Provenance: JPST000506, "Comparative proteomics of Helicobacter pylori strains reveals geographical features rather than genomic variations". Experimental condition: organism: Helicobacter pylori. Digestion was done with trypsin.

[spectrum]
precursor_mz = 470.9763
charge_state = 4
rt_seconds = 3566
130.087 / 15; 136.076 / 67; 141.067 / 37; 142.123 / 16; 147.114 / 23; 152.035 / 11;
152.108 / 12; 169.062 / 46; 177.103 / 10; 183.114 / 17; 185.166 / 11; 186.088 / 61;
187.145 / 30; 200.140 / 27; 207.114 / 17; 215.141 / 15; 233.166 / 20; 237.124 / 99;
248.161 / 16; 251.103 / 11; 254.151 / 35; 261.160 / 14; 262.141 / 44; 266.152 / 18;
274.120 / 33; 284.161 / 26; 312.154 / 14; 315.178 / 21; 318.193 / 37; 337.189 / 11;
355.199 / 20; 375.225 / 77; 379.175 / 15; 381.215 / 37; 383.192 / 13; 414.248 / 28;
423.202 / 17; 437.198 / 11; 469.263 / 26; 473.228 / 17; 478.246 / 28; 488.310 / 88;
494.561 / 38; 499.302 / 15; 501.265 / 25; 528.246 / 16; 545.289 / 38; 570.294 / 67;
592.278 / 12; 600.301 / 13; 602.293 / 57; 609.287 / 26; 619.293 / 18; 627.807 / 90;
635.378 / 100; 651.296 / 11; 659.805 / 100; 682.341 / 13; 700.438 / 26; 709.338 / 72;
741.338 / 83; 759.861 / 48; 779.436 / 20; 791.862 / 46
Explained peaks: {"379.175": "y3 +M(+15.99)GR", "478.246": "y4 +V", "609.287": "y5 +M", "501.265": "y8^2 +RVH", "602.293": "y10^2 +SD", "659.805": "y11^2 +D", "741.338": "y12^2 +Y", "494.561": "y12^3", "791.862": "y13^2 +T", "528.246": "y13^3", "186.088": "b2 +AN", "315.178": "y3-CH4SO", "414.248": "y4-CH4SO", "545.289": "y5-CH4SO", "469.263": "y8-CH4SO^2", "570.294": "y10-CH4SO^2", "627.807": "y11-CH4SO^2", "651.296": "y11-NH3^2", "709.338": "y12-CH4SO^2", "759.861": "y13-CH4SO^2", "169.062": "b2-NH3", "383.192": "b4-NH3", "136.076": "Imm-Y"}
First choice: ANLTYDSDRVHMVM(+15.99)GR
How sure: high, 98%
Alternative assignments: nothing close
Modified residues: oxidation on M14
Molecular formula: C77H125N25O26S2
Monoisotopic mass: 1879.8669 Da
Mass error: +4.9 ppm
Backbone bonds with an ion: 9 of 15
Neutral mass: 1879.876 Da
Residues whose order the peaks leave open: A1-N2, S7-D8, R9-H11, M14-R16